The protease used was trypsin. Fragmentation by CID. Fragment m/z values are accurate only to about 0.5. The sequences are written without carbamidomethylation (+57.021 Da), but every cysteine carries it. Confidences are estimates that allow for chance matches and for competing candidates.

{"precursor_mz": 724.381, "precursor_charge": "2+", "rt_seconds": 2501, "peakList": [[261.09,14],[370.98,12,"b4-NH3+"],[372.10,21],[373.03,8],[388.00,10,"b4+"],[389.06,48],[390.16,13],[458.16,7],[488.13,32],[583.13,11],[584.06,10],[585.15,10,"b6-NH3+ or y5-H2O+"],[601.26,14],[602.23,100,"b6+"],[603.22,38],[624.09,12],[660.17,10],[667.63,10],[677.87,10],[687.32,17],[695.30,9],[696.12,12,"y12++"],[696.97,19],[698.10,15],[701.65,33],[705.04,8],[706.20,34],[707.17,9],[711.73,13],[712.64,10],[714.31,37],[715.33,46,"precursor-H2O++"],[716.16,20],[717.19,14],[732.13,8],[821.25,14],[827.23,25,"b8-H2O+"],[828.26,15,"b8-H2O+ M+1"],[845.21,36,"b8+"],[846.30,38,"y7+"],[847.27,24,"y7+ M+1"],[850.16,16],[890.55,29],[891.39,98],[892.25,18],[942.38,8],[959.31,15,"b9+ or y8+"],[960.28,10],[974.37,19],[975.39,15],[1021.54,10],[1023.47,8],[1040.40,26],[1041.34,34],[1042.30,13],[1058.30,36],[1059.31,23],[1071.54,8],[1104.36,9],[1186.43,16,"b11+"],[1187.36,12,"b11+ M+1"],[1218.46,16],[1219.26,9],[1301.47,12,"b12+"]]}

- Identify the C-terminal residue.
  That is lysine (K).

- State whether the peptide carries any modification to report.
  The answer is no.

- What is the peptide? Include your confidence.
  GSRSTIKDNINDK, 99%

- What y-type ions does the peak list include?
  y7 and y12.

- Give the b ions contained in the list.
  b4, b6, b8, b11 and b12.

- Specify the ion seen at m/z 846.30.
  m/z 846.30 = y7+; the last 7 residues (KDNINDK), charge 1+.